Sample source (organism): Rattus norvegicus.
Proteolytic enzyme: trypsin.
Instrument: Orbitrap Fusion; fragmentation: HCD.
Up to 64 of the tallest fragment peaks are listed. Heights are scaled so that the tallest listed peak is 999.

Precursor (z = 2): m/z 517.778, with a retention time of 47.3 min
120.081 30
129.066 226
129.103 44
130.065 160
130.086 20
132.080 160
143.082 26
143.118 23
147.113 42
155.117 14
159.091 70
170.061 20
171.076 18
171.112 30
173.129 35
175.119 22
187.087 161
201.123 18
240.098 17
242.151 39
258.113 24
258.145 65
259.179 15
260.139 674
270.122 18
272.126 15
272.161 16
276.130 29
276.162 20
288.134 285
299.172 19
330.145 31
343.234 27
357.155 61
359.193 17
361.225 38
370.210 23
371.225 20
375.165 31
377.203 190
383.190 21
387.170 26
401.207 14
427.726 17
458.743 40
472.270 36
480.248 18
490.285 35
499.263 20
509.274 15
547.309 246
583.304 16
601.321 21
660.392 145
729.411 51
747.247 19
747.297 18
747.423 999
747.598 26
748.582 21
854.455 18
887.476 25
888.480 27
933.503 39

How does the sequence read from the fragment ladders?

Taking the precursor at m/z 517.778 with its charge of 2+, we get a neutral mass of 1033.541 Da.

The y series is read from the C-terminus and starts from water plus a proton (19.018):
y1 147.113: +128.095 = K
y3 377.203: +230.090 = a gap that may be E + T, or M + V (this step gives no order)
y4 490.285: +113.082 = L/I
y5 547.309: +57.024 = G
y6 660.392: +113.083 = L/I
y7 747.423: +87.031 = S
y8 933.503: +186.080 = W
The whole peptide (MH+) lies 101.05 above the last y ion, matching T

b ladder, read from the N-terminal end, beginning with a proton (1.007):
b2 288.134: +287.127 = a gap that may be M + R, or T + W (this step gives no order)
b3 375.165: +87.031 = S

Partial sequence: TWSLGL(230.090 Da)K. Read L as L or I.

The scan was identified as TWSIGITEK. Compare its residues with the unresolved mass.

- TE: calculated 230.090, observed 230.090
Its calculated mass is 1033.544 Da, and the precursor gives 1033.541.

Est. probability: 99%
Identified fragments:
- 147.11: y1
- 377.20: y3
- 490.29: y4
- 547.31: y5
- 660.39: y6
- 747.42: y7
- 933.50: y8
- 288.13: b2
- 375.17: b3
- 129.10: y1-18
- 130.09: y1-17
- 258.15: y2-18
- 359.19: y3-18
- 729.41: y7-18
- 458.74: y8-17(2+)
- 270.12: b2-18
- 357.16: b3-18
- 260.14: a2
- 143.12: int IG-28
- 171.11: int IG
- 173.13: int SI-28
- 201.12: int SI
- 272.16: int GIT
- 371.23: int SIGI
- 159.09: imm W